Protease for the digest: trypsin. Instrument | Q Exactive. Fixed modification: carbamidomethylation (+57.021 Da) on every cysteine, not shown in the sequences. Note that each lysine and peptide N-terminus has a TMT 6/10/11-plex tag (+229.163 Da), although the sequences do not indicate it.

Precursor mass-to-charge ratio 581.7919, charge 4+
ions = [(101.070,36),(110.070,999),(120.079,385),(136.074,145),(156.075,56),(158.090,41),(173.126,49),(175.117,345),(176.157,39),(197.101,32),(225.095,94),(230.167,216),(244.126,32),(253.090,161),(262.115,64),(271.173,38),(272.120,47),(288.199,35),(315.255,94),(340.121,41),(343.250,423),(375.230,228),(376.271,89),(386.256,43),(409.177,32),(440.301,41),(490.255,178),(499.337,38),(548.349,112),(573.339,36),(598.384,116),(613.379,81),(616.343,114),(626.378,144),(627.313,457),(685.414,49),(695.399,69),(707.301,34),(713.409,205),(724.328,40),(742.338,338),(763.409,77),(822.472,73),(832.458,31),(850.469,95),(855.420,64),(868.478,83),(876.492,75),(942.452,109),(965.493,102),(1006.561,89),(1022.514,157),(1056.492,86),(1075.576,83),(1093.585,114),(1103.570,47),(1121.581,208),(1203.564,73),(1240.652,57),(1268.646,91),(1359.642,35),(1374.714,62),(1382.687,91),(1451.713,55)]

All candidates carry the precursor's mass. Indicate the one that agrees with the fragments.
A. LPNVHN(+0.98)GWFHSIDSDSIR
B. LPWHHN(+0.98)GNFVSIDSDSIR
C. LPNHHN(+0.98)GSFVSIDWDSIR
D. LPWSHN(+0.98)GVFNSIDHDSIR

(D)
Matched b and y ions: 6 for A, 7 for B, 6 for C and 21 for D.

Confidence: high, 99%
Annotation: y1 175.117, y2 288.199, y3 375.230, y4 490.255, y5 627.313, y6 742.338, y7 855.420, y8 942.452, y9 1056.492, y10 1203.564, y12 1359.642, b1 343.250, b2 440.301, b3 626.378, b4 713.409, b5 850.469, b6 965.493, b7 1022.514, b8 1121.581, b9 1268.646, b10 1382.687, y1-NH3 158.090, y2-NH3 271.173, y6-H2O 724.328, b4-H2O 695.399, b5-H2O 832.458, b8-H2O 1103.570, b11-H2O 1451.713, a1 315.255, a3 598.384, a4 685.414, a5 822.472, a8 1093.585, a9 1240.652, internal SH-CO 197.101, internal SH 225.095, internal HN(+0.98) 253.090, internal FN 262.115, internal N(+0.98)GV 272.120, internal SHN(+0.98) 340.121, internal HN(+0.98)GV 409.177, H immonium 110.070, F immonium 120.079, intact tag 230.167